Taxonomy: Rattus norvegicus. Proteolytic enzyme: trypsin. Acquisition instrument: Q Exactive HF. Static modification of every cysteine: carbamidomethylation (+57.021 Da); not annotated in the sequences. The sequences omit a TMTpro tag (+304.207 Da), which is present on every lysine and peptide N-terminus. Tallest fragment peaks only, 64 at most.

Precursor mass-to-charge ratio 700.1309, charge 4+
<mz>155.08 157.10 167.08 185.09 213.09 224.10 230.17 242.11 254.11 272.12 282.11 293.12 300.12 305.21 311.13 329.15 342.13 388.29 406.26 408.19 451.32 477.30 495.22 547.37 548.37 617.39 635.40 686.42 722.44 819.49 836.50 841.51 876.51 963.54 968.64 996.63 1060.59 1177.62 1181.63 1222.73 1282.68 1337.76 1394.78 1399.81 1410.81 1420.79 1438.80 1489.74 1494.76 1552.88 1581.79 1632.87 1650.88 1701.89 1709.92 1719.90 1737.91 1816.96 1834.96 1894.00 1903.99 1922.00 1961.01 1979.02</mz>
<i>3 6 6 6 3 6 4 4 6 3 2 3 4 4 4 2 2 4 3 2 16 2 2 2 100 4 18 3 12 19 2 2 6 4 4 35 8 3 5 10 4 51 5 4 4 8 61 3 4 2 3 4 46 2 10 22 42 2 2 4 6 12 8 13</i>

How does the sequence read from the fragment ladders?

Neutral precursor mass: 2796.494 Da, from m/z 700.1309 at charge 4+.

Beginning at water plus a proton (19.018), read the y ions from the C-terminus:
y1 451.32: +432.30 = K(+304.21)
y2 548.37: +97.05 = P
y3 635.40: +87.03 = S
y4 722.44: +87.04 = S
y5 819.49: +97.05 = P
y6 876.51: +57.02 = G
y7 963.54: +87.03 = S
y8 1060.59: +97.05 = P
What remains between the final y ion and the whole peptide (MH+)? 1736.91 = unidentified residues

b ladder, starting at 1.007 for a proton, read from the N-terminus:
b1 406.26: +405.25 = T with the terminal +304.21
b2 477.30: +71.04 = A
b4 996.63: +519.33 = maybe K(+304.21) + S; order not shown
b6 1222.73: +226.10 = maybe E + P; order not shown
b7 1337.76: +115.03 = D
b8 1438.80: +101.04 = T
b10 1650.88: +212.08 = maybe D + P; order not shown
b11 1737.91: +87.03 = S
b12 1834.96: +97.05 = P
b13 1922.00: +87.04 = S
b14 1979.02: +57.02 = G

From these steps alone: TA<gap 519.33><gap 226.10>DT<gap 212.08>SPSGPSSPK.

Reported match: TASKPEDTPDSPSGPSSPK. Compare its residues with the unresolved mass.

SK[+304.2071] accounts for the 519.33 gap (calc. 519.334).
PE accounts for the 226.10 gap (calc. 226.095).
PD accounts for the 212.08 gap (calc. 212.080).
The peptide's calculated mass is 2796.496 Da.

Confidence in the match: very strong
Peak identities:
  155.08 internal GP
  157.10 internal SP-CO
  167.08 internal SP-H2O
  185.09 internal SP
  213.09 internal PD
  224.10 internal PSG-H2O
  242.11 internal PSG
  254.11 internal SPS-H2O
  272.12 internal SPS
  282.11 internal PDS-H2O
  300.12 internal PDS
  305.21 whole tag
  329.15 internal SPSG
  342.13 internal PED
  406.26 b1
  451.32 y1
  477.30 b2
  548.37 y2
  617.39 y3-H2O
  635.40 y3
  722.44 y4
  819.49 y5
  876.51 y6
  963.54 y7
  968.64 a4
  996.63 b4
  1060.59 y8
  1222.73 b6
  1337.76 b7
  1410.81 a8
  1420.79 b8-H2O
  1438.80 b8
  1632.87 b10-H2O
  1650.88 b10
  1709.92 a11
  1719.90 b11-H2O
  1737.91 b11
  1816.96 b12-H2O
  1834.96 b12
  1894.00 a13
  1903.99 b13-H2O
  1922.00 b13
  1961.01 b14-H2O
  1979.02 b14